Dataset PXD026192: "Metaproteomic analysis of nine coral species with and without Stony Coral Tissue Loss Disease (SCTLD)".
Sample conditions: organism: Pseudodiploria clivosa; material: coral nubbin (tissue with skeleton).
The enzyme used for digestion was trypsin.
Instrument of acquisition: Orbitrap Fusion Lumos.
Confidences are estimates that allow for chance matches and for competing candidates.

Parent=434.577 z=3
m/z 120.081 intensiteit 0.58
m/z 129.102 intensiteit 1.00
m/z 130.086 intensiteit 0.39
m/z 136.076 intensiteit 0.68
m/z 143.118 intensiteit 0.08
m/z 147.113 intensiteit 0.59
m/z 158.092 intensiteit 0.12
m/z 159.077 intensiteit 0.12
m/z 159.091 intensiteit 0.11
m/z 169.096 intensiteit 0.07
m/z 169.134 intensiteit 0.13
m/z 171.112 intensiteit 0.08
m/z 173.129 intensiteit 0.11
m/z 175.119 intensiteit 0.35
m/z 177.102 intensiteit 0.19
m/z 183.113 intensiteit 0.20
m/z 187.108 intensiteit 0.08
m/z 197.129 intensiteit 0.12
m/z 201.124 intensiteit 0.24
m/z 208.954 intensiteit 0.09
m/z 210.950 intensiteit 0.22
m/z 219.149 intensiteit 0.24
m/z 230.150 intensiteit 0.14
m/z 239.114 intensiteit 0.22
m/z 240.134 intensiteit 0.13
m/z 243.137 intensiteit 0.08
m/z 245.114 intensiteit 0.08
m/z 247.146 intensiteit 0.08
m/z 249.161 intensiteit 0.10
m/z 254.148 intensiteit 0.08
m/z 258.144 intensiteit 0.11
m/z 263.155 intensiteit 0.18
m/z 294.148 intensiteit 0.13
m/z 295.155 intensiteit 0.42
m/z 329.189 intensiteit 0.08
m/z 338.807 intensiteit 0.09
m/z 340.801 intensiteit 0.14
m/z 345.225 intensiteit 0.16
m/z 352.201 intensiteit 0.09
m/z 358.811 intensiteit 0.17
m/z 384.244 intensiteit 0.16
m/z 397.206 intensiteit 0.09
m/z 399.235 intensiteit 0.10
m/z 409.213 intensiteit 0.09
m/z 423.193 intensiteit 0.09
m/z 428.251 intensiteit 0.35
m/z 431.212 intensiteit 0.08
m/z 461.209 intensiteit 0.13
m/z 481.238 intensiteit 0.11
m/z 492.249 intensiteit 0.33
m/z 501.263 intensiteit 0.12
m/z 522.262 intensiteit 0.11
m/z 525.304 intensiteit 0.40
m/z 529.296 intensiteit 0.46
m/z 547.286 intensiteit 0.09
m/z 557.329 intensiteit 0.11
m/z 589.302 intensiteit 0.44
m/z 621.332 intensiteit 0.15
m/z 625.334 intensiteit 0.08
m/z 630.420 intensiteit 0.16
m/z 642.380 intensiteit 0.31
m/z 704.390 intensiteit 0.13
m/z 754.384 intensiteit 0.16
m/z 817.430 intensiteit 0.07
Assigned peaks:
* 147.113 = y1
* 294.148 = y2
* 492.249 = y4
* 589.302 = y5
* 295.155 = y5++
* 258.144 = b2
* 529.296 = b5
* 642.380 = b6
* 129.102 = y1-H2O
* 130.086 = y1-NH3
* 428.251 = y4-CH4SO
* 525.304 = y5-CH4SO
* 263.155 = y5-CH4SO++
* 240.134 = b2-H2O
* 230.150 = a2
Potential peptides:
1. KEISALAPPTM(ox)K [firm, 99%]
Theoretical neutral mass: 1300.7061 Da
Matched intensity: 43%
Observed mass: 1300.709 Da